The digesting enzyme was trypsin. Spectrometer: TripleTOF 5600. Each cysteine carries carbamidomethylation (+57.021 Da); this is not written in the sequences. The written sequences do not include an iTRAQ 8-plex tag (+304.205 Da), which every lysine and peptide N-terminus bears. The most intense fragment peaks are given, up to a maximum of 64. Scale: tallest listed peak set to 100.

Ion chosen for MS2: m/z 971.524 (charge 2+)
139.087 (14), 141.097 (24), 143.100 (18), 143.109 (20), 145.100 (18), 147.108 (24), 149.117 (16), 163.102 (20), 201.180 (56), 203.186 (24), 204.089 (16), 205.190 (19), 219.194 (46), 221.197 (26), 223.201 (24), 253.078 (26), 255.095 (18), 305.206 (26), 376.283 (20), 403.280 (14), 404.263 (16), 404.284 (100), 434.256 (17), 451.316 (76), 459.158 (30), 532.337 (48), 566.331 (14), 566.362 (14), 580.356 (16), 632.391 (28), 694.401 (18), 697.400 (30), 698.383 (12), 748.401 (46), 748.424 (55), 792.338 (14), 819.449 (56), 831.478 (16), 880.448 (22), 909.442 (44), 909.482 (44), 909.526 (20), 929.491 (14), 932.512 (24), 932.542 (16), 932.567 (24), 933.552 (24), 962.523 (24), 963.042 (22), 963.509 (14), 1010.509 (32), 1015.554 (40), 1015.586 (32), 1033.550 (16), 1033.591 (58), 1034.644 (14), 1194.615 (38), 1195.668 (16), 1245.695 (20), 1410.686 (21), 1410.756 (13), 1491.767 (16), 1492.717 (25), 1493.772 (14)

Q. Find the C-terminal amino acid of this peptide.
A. Lysine (K).

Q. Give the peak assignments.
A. 451.316 is y1, 909.482 is y5, 1010.509 is y6, 1194.615 is y8, 1410.686 is y10, 404.284 is b1, 532.337 is b2, 748.424 is b4, 819.449 is b5, 932.542 is b6, 1033.591 is b7, 1015.586 is b7-H2O, 376.283 is a1, 962.523 is parent-H2O^2

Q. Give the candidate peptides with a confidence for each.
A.
- VQTDALTPDMDK (very high)

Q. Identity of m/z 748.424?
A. What appears at m/z 748.424 is b4, namely the first 4 residues (VQTD), charge 1+.

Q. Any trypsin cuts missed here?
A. Zero.